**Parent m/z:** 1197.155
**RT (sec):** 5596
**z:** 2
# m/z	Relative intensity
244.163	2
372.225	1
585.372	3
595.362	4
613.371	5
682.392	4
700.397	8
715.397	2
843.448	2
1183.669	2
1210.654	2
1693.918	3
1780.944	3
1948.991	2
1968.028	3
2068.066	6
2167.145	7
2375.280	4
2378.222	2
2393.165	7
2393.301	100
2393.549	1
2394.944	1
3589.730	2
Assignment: LLVTWSPEQGVQVLQTELQPK
Conf.: very likely
Chemical formula: C109H177N27O33
Monoisotopic mass: 2392.3002 Da
Explained intensity: 89%
Cleavages seen: 9 of 20
Residues the ladder does not order: T4-W5, P7-V11, Q12-L14, T16-L18, P20-K21
Assignments: p 2393.301 | b6 700.397 | y19 2167.145 | y18 2068.066 | b5 613.371 | b6-H2O 682.392 | b5-H2O 595.362 | y15 1693.918 | a5 585.372 | y16 1780.944 | y6 715.397 | y7 843.448 | y10 1183.669 | y2 244.163 | y17-H2O 1948.991 | b11 1210.654 | y3 372.225

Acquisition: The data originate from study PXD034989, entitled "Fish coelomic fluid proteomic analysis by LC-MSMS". Enzymatic digestion was performed using trypsin. Run on timsTOF Pro.